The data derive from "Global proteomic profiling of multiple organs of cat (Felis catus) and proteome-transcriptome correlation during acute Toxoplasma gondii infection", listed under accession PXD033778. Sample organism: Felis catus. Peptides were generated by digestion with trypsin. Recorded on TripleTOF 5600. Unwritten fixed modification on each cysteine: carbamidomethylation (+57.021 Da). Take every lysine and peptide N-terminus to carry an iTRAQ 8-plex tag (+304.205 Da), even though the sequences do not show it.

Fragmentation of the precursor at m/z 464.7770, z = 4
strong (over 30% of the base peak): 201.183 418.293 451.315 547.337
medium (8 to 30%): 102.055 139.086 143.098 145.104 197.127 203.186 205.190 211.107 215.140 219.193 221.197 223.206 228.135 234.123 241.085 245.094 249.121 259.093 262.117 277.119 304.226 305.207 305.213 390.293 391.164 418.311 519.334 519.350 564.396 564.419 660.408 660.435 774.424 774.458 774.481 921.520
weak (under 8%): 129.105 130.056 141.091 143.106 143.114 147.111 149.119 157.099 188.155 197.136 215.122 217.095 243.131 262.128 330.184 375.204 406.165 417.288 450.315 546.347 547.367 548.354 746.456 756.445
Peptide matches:
  LEINFEELLK, 99%
Elemental formula: C72[13C]14H142N18[15N]2O24 | Precursor error: -6.8 ppm | Intensity explained: 42% | Bond coverage: 6 of 9 | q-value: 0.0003 | From protein: Ig-like domain-containing protein (NEXN, A0ABI7XGP1) | Organism: Felis catus | Observed mass: 1855.079 Da | Order taken from the database: I3-N4, E6-L8
Labelled peaks: Imm-E (102.055), tag ion (305.207), a1+ (390.293), b1+ (418.293), y1+ (451.315), a2+ (519.334), b2+ (547.337), y2-NH3+ (547.367), y2+ (564.396), b4-H2O+ (756.445), b4+ (774.458), b5+ (921.520)